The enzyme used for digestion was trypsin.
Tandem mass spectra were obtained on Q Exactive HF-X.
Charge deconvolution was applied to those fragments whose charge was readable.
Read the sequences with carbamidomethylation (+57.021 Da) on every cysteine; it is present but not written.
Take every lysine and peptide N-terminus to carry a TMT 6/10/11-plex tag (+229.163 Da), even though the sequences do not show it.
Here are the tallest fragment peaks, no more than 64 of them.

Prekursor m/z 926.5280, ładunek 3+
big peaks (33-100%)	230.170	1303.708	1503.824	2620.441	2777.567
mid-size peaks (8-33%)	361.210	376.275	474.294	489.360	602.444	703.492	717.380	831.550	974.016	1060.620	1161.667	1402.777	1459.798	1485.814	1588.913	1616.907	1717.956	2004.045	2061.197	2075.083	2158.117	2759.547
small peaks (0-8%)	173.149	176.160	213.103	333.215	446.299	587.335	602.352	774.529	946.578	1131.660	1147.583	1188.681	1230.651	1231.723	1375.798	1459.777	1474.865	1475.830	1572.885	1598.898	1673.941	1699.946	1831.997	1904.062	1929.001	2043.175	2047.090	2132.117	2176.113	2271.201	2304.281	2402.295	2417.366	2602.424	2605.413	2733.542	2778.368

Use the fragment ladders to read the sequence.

The neutral mass of the precursor (m/z 926.5280, 3+) is 2776.562 Da.

y-ion series, C-terminus onward, starting at 19.018 (water plus a proton):
y1 376.275: +357.257 = K(+229.16)
y2 489.360: +113.085 = L/I
y3 602.444: +113.084 = L/I
y4 703.492: +101.048 = T
y5 774.529: +71.037 = A
y6 831.550: +57.021 = G
y7 946.578: +115.028 = D
y8 1060.620: +114.042 = N
y9 1161.667: +101.047 = T
y11 1375.798: +214.131 = possibly L/I + T
y12 1474.865: +99.067 = V
y? 2061.197: +586.332 = a gap of unknown composition
y? 2304.281: +243.084 = possibly D + Q, or E + N, or G + W
y? 2417.366: +113.085 = L/I
Remaining mass between the last y ion and MH+: 360.20 = M with the terminal +229.16

b ions: N-terminus first, starting mass one proton (1.007):
b1 361.210: +360.203 = M with the terminal +229.16
b2 474.294: +113.084 = L/I
b3 602.352: +128.058 = Q
b4 717.380: +115.028 = D
b6 1131.660: +414.280 = possibly G + K(+229.16)
b7 1188.681: +57.021 = G
b8 1303.708: +115.027 = D
b9 1402.777: +99.069 = V
b10 1503.824: +101.047 = T
b11 1616.907: +113.083 = L/I
b12 1717.956: +101.049 = T
b13 1831.997: +114.041 = N
b15 2004.045: +172.048 = possibly D + G
b16 2075.083: +71.038 = A
b17 2176.113: +101.030 = T
b19 2402.295: +226.182 = a mass that would fit L/I + L/I
Gap from the last b ion to MH+ - H2O: 357.26 = K(+229.16)

These singly charged ions give only part of the sequence: MLQD[414.280 Da]GDVTLTNDGATLLK. Read L as L or I.

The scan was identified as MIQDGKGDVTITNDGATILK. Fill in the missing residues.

414.280 = GK(+229.16) (calculated 414.279)
Its calculated mass is 2776.561 Da, and the precursor gives 2776.562.

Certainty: almost certain
Interpreted peaks:
intact tag 230.170
a1 333.215
b1 361.210
y1 376.275
a2 446.299
b2 474.294
y2 489.360
internal-DGKG 587.335
b3 602.352
y3 602.444
y4 703.492
b4 717.380
y5 774.529
y6 831.550
y7 946.578
b14^2 974.016
y8 1060.620
b6 1131.660
y9 1161.667
b7 1188.681
b8 1303.708
y11 1375.798
b9 1402.777
y12 1474.865
a10 1475.830
b10-H2O 1485.814
b10 1503.824
a11 1588.913
b11-H2O 1598.898
b11 1616.907
b12-H2O 1699.946
b12 1717.956
b13 1831.997
b14-H2O 1929.001
b15 2004.045
y16-H2O 2043.175
a16 2047.090
y16 2061.197
b16 2075.083
b17-H2O 2158.117
b17 2176.113
b18-H2O 2271.201
y18 2304.281
b19 2402.295
y19 2417.366
prec 2777.567